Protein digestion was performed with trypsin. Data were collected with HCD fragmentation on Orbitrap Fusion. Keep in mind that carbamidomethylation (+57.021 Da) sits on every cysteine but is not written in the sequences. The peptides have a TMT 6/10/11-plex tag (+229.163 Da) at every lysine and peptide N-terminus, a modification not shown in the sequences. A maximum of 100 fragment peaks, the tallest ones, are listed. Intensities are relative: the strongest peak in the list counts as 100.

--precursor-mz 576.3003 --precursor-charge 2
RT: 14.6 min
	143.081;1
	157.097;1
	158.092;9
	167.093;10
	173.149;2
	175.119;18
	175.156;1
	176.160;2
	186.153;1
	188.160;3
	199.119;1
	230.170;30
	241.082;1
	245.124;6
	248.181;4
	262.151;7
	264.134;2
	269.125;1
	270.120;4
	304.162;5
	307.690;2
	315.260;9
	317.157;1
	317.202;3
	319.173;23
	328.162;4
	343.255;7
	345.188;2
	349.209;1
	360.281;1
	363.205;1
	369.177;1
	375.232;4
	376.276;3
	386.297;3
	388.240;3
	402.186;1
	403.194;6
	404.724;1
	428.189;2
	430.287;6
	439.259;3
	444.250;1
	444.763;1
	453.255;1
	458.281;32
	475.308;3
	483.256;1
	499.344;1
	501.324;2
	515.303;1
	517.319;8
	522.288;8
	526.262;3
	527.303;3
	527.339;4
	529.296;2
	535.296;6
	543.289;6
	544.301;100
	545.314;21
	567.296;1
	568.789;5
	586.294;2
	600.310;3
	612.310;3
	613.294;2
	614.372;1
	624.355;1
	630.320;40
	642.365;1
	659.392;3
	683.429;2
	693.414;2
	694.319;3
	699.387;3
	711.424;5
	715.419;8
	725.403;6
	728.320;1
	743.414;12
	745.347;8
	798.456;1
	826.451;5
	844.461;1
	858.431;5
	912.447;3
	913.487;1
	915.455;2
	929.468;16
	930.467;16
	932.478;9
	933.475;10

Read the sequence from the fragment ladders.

From precursor m/z 576.3003 and charge 2+, the neutral mass comes to 1150.586 Da.

y series from the C-terminal end, starting value H2O + H+ (19.018):
y1 175.119: +156.101 = R
y2 262.151: +87.032 = S
y? 694.319: +432.168 = a gap, left open
End of the y ladder to MH+: 457.27 = a gap that could be D + L/I, or E + V, or M + P, after taking off the terminal +229.16

b series | from N-terminus | start H+ (1.007):
b1 343.255: +342.248 = L/I with the terminal +229.16
b2 458.281: +115.026 = D
b3 545.314: +87.033 = S
b4 642.365: +97.051 = P
b5 743.414: +101.049 = T
Remaining mass between the last b ion and MH+ - H2O: 390.17 = a gap, left open

Across the two ladders, b 743.414 to the complement of y 262.151: 147.04 = M(+15.99)

The sequence assigned to this spectrum is LDSPTM(ox)SR, and its computed mass is 1150.586 Da. Telling L from I takes more than these masses.

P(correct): 0.99
Marked peaks: {"y1-NH3": 158.092, "y1": 175.119, "whole tag": 230.170, "y2-NH3": 245.124, "y2": 262.151, "a1": 315.260, "b1": 343.255, "y3-CH4SO": 345.188, "a2": 430.287, "b2": 458.281, "a3": 517.319, "b3-H2O": 527.303, "y5-CH4SO": 543.289, "p-CH4SO++": 544.301, "b3": 545.314, "p-H2O++": 567.296, "a4": 614.372, "b4-H2O": 624.355, "y6-CH4SO": 630.320, "b4": 642.365, "y6": 694.319, "a5": 715.419, "b5-H2O": 725.403, "b5": 743.414, "y7-CH4SO": 745.347, "b6-CH4SO": 826.451, "b7-CH4SO": 913.487}